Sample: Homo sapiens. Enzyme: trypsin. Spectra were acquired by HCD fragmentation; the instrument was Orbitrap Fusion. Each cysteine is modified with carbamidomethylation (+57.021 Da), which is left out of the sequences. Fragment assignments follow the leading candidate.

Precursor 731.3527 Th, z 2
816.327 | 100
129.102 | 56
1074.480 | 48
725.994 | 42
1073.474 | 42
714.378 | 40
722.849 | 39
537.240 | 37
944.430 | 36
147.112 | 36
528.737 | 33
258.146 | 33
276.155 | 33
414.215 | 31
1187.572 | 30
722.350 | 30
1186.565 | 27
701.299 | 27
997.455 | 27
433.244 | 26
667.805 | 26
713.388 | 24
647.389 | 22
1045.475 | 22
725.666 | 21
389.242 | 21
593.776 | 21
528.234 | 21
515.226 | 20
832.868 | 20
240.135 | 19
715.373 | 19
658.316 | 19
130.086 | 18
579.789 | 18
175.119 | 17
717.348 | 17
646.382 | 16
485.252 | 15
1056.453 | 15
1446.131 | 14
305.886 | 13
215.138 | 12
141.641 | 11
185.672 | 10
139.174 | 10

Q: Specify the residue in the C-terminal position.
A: K, that is, lysine.

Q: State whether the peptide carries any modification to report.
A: No modification to report.

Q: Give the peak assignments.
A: 129.102 = y1-18, 130.086 = y1-17, 147.112 = y1, 258.146 = y2-18, 276.155 = y2, 389.242 = y3, 515.226 = b4, 528.234 = b8-18(2+), 537.240 = b8(2+), 593.776 = b9(2+), 646.382 = y5, 658.316 = b10(2+), 701.299 = b5, 722.350 = prec-18(2+), 722.849 = prec-17(2+), 816.327 = b6, 944.430 = b7, 1045.475 = a8, 1056.453 = b8-17, 1073.474 = b8, 1074.480 = b8 M+1, 1186.565 = b9, 1187.572 = b9 M+1

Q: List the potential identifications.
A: RDENWDKEIEK
Probability: 0.99
Lower-ranked matches: none close

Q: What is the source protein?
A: Synapse-associated protein 1 (SYAP1, Q96A49), residues 336 to 346.

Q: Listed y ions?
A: y1, y2, y3 and y5.